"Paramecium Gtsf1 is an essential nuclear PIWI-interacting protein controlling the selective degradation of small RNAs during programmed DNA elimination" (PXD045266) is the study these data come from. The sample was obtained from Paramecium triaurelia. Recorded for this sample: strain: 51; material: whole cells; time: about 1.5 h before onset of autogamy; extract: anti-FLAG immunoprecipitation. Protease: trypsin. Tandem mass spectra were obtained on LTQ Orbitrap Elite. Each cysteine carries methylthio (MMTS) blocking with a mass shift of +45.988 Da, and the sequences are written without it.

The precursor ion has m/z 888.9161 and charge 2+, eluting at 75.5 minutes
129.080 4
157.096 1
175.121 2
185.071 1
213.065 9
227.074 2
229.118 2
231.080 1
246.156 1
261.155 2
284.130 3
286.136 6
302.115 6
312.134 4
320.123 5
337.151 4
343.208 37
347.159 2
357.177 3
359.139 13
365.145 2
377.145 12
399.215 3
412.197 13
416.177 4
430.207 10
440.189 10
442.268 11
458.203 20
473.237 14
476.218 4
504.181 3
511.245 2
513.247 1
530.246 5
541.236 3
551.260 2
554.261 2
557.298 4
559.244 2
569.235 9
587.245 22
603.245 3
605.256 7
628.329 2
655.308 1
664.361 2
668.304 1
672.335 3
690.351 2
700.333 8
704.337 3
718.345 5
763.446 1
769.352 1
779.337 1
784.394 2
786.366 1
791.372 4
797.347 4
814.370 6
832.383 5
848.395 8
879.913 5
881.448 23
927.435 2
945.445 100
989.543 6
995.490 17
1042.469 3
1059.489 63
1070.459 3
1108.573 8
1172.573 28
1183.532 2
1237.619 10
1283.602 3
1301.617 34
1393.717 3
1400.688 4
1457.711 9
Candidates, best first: {"EW(kyn)GVEINPGSM(ox)DVPAR": "very likely, 90%"}
Modified residues: oxidation to kynurenine on W2 and oxidation on M11 | Formula: C75H117N21O27S | Calculated mass: 1775.8148 Da | Precursor mass error: +1.6 ppm | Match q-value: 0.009
Ion assignments:
mz,ion
157.096,internal GV
175.121,y1
229.118,internal VE
246.156,y2
302.115,b2-18
320.123,b2
343.208,y3
357.177,internal EIN
359.139,b3-18
377.145,b3
458.203,b4-18
476.218,b4
530.246,y10^2
557.298,y5
587.245,b5-18
603.245,internal PGSM(ox)DV
605.256,b5
700.333,b6-18
704.337,y6
718.345,b6
784.394,y8-64
791.372,y7
814.370,b7-18
832.383,b7
848.395,y8
879.913,p-18^2
881.448,y9-64
927.435,y9-18
945.445,y9
995.490,y10-64
1042.469,y10-17
1059.489,y10
1108.573,y11-64
1172.573,y11
1237.619,y12-64
1283.602,y12-18
1301.617,y12
1400.688,y13
1457.711,y14